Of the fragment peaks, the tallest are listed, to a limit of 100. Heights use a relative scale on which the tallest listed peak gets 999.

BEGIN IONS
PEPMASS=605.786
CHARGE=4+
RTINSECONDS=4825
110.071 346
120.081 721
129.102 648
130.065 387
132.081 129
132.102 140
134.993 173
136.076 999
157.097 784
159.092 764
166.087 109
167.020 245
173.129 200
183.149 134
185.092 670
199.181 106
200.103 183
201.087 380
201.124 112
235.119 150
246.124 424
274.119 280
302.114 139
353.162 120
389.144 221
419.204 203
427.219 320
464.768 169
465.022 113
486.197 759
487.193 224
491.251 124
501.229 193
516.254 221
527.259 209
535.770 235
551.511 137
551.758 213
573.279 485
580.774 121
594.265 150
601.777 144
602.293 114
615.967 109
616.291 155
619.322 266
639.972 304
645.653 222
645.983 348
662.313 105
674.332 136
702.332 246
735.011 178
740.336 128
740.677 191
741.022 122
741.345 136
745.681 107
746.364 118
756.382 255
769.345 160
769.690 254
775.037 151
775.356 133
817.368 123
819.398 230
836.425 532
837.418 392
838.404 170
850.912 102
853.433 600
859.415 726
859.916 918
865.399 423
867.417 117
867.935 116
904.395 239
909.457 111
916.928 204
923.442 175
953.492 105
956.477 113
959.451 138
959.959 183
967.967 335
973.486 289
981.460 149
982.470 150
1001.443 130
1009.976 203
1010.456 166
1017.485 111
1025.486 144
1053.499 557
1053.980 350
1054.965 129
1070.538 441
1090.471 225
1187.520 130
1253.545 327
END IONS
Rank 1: PSWDPFRDWYPHSRLFDQA (confidence 99%)
Cleavages seen: 10 of 18
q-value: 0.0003
Protein: Heat shock protein beta-1 (HSPB1, P04792)
Location: 14-32
Protein's organism: Homo sapiens
Precursor neutral mass: 2419.115 Da
Residues the ladder does not order: P5-D8, S13-D17, Q18-A19
Peak labels: 110.071: imm H; 120.081: imm F; 136.076: imm Y; 157.097: a(2); 159.092: imm W; 185.092: b(2); 200.103: y(2)-H2O; 201.087: y(2)-NH3; 353.162: b(3)-H2O; 389.144: internal SWD; 419.204: internal FRD; 486.197: b(4); 501.229: b(8) 2+; 516.254: internal DPFR; 527.259: y(9)-NH3 2+; 535.770: y(9) 2+; 594.265: b(9) 2+; 645.653: y(15) 3+; 645.983: y(15) 3+ iso1; 702.332: internal PFRDW; 735.011: b(17) 3+; 775.037: y(18) 3+; 819.398: y(7)-NH3; 836.425: y(7); 865.399: internal PFRDWY; 959.451: y(15)-NH3 2+; 959.959: y(15)-NH3 2+ iso1; 967.967: y(15) 2+; 973.486: y(8); 1001.443: b(8); 1025.486: y(16) 2+; 1053.499: y(9)-NH3; 1070.538: y(9); 1187.520: b(9)

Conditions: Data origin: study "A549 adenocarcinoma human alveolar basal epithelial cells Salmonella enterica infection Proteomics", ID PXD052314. The study's record names Escherichia coli and Homo sapiens. The study asks whether proteasome-derived peptides act as antimicrobial defense peptides and how proteasome composition changes during bacterial infection. A549 lung epithelial cells were infected with Salmonella enterica for 1 or 4 hours in triplicate and analysed by whole-cell shotgun proteomics, peptidomics of proteasome-derived peptides (MAPP) and proteasome pull-down proteomics. The sample: strain: A549; material: cells. Digestion: none; peptides measured without protease treatment. The instrument in this experiment was Orbitrap Exploris 480; ions were fragmented by HCD.